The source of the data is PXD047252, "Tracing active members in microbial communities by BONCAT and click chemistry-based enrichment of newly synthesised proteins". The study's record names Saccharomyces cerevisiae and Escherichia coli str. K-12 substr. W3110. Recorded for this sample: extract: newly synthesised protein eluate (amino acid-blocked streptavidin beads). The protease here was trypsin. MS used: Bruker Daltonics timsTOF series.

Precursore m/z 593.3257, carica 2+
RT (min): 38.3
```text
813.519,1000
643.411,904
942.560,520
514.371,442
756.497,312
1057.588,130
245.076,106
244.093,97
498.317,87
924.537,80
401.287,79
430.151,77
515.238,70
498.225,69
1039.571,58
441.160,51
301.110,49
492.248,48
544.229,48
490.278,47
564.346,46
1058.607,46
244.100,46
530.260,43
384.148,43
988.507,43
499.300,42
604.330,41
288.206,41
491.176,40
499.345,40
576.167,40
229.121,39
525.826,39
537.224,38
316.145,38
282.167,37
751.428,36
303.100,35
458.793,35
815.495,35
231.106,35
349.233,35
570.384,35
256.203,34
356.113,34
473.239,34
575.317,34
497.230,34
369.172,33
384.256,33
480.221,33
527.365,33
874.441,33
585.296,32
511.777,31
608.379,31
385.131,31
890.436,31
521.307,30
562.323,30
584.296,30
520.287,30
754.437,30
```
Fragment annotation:
288.206  y2 +IR
401.287  y3 +L
514.371  y4 +L
643.411  y5 +E
756.497  y6 +I
813.519  y7 +G
942.560  y8 +E
1057.588  y9 +D
244.093  b3 +GAD
1039.571  y9-18
520.287  y9-18(2+)
245.076  int(DE)
Possible identities:
1. GADEGIELLIR (99%)
Elemental formula: C51H88N14O18 | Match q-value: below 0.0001 | Organism: Escherichia coli